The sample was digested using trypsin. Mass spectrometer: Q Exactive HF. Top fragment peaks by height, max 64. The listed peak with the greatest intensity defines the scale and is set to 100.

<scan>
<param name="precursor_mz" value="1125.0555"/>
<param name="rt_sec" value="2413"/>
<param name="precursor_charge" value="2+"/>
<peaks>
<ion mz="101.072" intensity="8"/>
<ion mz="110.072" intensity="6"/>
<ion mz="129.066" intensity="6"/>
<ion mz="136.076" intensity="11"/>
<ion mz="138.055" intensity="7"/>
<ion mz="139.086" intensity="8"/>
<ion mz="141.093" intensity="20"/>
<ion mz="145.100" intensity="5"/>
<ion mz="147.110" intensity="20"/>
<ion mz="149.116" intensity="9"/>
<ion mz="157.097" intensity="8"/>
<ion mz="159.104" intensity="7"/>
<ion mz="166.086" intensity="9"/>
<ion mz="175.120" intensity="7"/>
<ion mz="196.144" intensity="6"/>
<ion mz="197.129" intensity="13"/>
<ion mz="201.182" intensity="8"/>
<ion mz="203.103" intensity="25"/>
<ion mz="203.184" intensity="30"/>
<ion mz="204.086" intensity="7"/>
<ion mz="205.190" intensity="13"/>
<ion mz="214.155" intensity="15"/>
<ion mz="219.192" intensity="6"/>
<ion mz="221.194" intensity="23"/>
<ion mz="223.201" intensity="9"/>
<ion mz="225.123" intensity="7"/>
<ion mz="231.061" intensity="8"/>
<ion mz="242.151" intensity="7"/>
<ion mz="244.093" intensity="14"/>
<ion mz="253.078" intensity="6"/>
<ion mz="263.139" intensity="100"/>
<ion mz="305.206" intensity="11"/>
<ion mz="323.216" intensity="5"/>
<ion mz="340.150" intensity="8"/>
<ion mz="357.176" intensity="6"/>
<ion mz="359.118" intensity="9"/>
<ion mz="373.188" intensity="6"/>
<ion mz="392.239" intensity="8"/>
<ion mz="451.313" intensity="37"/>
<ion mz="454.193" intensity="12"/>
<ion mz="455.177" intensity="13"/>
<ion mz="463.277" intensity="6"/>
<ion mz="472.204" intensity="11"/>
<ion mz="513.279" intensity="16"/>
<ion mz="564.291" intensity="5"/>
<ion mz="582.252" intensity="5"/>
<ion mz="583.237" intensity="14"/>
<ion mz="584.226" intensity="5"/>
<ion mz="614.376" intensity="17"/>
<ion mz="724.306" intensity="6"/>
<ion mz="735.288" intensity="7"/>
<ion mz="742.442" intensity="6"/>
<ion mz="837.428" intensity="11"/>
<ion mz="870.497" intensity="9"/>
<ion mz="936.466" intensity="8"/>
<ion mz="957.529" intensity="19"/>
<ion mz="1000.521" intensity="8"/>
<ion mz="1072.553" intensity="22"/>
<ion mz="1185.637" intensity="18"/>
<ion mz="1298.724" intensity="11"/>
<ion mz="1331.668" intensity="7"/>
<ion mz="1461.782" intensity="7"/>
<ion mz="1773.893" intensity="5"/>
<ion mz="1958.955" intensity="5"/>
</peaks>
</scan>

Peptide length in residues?
It contains 17 residues.

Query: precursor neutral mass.
Taking the proton mass 1.00728 off the m/z and then multiplying by 2 gives 2248.096 Da.

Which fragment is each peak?
y1 +K(itraq8) 451.313 | y2 +Y 614.376 | y3 +Q 742.442 | y5 +GA 870.497 | y6 +S 957.529 | y7 +D 1072.553 | y8 +L 1185.637 | y9 +L 1298.724 | y10 +Y 1461.782 | b2 +QI 242.151 | b3 +D 357.176 | b4 +D 472.204 | b2-NH3 225.123 | b3-NH3 340.150 | b4-H2O 454.193 | b4-NH3 455.177 | b5-H2O 582.252 | b5-NH3 583.237 | a1 101.072 | a2 214.155 | internal DDQ 359.118 | imm. Y 136.076

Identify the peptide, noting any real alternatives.
QIDDQSTYLLDSGAQYK(itraq8)
P(correct): 99%